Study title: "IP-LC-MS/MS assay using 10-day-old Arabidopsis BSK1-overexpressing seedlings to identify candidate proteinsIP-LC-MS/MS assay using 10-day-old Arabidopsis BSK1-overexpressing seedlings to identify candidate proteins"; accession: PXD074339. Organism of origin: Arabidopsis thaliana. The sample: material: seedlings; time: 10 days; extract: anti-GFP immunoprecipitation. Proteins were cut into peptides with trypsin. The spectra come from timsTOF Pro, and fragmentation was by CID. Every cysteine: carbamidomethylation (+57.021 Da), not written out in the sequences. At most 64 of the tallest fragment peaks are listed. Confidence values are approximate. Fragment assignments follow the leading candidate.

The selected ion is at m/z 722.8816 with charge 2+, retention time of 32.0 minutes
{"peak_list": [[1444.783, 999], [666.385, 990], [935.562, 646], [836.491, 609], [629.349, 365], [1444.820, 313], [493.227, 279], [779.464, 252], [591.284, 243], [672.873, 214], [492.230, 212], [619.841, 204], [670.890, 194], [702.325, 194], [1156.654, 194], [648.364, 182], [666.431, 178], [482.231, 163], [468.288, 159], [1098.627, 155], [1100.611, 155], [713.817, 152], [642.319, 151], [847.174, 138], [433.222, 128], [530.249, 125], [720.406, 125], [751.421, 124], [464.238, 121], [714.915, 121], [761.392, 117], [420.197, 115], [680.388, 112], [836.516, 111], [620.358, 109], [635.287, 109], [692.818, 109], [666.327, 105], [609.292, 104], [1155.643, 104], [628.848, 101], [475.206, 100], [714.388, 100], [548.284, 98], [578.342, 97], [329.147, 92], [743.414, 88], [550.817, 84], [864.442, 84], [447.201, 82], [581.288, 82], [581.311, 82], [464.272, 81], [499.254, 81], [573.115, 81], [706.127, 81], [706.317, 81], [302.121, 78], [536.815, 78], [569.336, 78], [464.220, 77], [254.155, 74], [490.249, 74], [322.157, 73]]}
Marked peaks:
666.39  y6
779.46  y7
836.49  y8
935.56  y9
468.29  y9++
1098.63  y10
1155.64  y11
628.85  y12++
609.29  b6
666.33  b7
648.36  y6-H2O
619.84  y12-H2O++
329.15  b4-H2O
591.28  b6-H2O
761.39  b8-H2O
714.39  prec-NH3++
1444.78  prec
Top hit: TSTGYVGLPSHIGR (confidence 0.90)
Molecular formula: C63H101N19O20; Bonds covered: 7 of 13; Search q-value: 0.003